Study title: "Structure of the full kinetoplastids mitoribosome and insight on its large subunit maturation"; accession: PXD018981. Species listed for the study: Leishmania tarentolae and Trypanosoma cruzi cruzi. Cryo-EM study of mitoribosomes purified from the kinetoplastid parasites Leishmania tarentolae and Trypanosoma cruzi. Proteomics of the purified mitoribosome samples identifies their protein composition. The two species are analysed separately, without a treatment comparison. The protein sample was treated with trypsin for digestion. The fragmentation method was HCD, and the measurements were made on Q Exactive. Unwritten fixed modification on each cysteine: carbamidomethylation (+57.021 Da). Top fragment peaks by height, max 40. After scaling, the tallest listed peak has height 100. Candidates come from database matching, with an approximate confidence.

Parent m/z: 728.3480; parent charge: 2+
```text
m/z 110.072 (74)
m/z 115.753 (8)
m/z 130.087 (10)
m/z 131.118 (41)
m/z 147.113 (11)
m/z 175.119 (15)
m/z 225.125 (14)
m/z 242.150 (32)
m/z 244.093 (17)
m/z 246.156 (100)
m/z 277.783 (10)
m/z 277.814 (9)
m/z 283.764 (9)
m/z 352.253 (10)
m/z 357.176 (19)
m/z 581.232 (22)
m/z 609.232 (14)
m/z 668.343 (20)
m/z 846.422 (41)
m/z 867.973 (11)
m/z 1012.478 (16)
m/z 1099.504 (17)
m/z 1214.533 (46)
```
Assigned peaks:
246.156,y2
110.072,imm(H)
1214.533,y11
242.150,b2
668.343,y6
357.176,b3
244.093,internal QD
1099.504,y10
1012.478,y9
175.119,y1
225.125,b2-NH3
Best match: IQDSSQEGHIDAR
Confidence: high
Alternatives: none
Modified residues: none; Chemical formula: C58H94N20O24; Calculated monoisotopic mass: 1454.6750 Da; Precursor error: +4.4 ppm; Explained intensity: 65%; Protein: Mitochondrial small ribosomal subunit Rsm22 (LtaPh_2403200, A0A640KIN5); Species: Leishmania tarentolae; Measured neutral mass: 1454.681 Da